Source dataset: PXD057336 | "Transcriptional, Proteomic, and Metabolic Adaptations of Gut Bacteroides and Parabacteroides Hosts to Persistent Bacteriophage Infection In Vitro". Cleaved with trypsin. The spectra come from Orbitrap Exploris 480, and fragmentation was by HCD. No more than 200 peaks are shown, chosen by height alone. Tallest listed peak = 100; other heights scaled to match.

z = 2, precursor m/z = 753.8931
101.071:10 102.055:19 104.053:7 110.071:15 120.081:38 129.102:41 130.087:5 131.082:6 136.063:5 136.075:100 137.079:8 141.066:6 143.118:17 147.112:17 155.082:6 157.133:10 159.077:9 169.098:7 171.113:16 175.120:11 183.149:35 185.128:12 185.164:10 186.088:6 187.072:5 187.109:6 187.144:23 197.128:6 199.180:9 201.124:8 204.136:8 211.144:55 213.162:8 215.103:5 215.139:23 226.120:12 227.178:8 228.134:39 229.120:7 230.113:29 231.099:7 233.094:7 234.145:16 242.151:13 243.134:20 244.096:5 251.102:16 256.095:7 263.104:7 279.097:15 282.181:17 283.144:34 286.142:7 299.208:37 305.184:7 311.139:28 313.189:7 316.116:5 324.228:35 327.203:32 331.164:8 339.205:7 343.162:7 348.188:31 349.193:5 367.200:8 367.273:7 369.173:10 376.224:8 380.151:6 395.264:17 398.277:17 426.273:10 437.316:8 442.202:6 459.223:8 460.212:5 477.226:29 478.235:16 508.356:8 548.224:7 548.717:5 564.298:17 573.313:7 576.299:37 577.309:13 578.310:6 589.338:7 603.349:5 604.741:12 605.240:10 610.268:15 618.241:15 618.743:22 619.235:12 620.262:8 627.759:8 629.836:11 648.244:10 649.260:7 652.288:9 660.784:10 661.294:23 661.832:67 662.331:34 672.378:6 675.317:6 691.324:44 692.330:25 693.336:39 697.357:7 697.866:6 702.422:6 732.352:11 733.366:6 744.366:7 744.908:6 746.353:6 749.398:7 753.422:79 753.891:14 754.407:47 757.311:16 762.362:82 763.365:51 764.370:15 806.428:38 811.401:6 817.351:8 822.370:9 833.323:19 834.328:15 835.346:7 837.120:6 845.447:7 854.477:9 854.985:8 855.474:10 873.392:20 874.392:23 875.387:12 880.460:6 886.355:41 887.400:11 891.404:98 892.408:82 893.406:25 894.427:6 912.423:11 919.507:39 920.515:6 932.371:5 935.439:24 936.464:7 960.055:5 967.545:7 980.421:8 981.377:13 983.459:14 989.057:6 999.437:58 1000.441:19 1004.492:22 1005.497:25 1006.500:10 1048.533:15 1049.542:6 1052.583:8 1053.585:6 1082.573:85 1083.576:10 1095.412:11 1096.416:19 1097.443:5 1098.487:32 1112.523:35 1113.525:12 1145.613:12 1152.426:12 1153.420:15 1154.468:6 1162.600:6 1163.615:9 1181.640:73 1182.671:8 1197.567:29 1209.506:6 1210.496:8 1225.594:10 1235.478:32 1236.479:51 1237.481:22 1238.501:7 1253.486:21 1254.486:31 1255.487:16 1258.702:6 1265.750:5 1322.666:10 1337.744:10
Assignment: IAPLIIEM[Oxidation]GC[Carbamidomethyl]FAR
Assignment confidence: 0.85
Modified residues: oxidation on M8 and carbamidomethylation on C10 | Precursor error: -1.2 ppm | Share of listed intensity explained: 14% | Backbone bonds with an ion: 8 of 12 | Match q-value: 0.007 | Observed mass: 1505.772 Da | Order not fixed by the main ion series: M8-A12
Fragment ions: 102.055 (immonium E); 104.053 (immonium M); 120.081 (immonium F); 157.133 (a2); 175.120 (y1); 185.128 (b2); 282.181 (b3); 395.264 (b4); 629.836 (y11-CH4SO^2+); 661.832 (y11^2+); 662.331 (y11^2+ M+1); 697.357 (y12^2+); 753.891 (parent^2+); 757.311 (y6); 886.355 (y7); 935.439 (y8-CH4SO); 999.437 (y8); 1000.441 (y8 M+1); 1112.523 (y9); 1113.525 (y9 M+1); 1225.594 (y10); 1322.666 (y11)
Further peaks fit a co-eluting peptide: GLGVVYLLESTATGK/2 at m/z 754.43, with 147.112 (y1); 171.113 (b2); 204.136 (y2); 228.134 (b3); 305.184 (y3); 327.203 (b4); 426.273 (b5); 564.298 (y6); 589.338 (b6); 693.336 (y7); 702.422 (b7); 806.428 (y8); 919.507 (y9); 1082.573 (y10); 1181.640 (y11)